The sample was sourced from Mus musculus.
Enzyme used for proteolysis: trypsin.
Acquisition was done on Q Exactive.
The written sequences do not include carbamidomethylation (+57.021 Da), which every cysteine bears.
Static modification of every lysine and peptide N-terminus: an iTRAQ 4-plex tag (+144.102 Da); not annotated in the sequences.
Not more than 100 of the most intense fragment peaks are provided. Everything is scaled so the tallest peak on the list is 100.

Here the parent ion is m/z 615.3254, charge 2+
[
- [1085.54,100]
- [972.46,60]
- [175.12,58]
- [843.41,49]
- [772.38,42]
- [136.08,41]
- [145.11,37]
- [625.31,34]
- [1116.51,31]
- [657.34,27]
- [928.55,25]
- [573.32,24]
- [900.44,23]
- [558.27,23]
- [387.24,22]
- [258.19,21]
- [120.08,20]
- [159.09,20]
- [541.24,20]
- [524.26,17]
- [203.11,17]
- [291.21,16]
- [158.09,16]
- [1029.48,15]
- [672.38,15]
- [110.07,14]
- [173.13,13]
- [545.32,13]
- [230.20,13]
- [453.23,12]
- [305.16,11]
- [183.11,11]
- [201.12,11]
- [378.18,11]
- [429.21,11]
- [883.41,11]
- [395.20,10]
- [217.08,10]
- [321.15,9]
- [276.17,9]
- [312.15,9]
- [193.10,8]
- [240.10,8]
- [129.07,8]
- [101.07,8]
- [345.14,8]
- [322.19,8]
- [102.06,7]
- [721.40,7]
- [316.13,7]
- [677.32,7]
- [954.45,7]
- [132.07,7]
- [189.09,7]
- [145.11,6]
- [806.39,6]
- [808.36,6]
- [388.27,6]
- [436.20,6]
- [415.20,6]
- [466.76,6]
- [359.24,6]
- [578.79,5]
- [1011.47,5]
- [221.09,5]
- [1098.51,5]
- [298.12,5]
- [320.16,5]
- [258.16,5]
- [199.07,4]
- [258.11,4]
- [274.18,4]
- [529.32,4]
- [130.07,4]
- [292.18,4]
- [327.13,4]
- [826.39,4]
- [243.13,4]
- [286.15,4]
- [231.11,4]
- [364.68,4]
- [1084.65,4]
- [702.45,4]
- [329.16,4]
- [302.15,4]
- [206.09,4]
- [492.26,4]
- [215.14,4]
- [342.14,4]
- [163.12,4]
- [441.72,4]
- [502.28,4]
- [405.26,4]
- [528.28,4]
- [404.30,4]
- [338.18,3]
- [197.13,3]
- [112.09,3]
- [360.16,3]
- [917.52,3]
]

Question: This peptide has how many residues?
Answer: Length: 8 residues.

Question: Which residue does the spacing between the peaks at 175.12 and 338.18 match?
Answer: The gap equals 163.06 and corresponds to tyrosine (Y), which has a residue mass of 163.06.

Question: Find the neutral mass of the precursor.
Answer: 1228.636 Da [(m/z − 1.00728) × 2].

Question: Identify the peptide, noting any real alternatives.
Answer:
1. LEWVYGYR (99%)

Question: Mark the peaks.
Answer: 175.12 -> y1, 338.18 -> y2, 395.20 -> y3, 558.27 -> y4, 657.34 -> y5, 843.41 -> y6, 972.46 -> y7, 258.19 -> b1, 387.24 -> b2, 573.32 -> b3, 672.38 -> b4, 158.09 -> y1-NH3, 321.15 -> y2-NH3, 378.18 -> y3-NH3, 541.24 -> y4-NH3, 826.39 -> y6-NH3, 954.45 -> y7-H2O, 230.20 -> a1, 359.24 -> a2, 545.32 -> a3, 320.16 -> internal-VYG, 415.20 -> internal-EWV, 102.06 -> immonium E, 112.09 -> immonium R-NH3, 136.08 -> immonium Y, 159.09 -> immonium W, 145.11 -> intact tag

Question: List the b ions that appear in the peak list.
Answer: b1, b2, b3 and b4.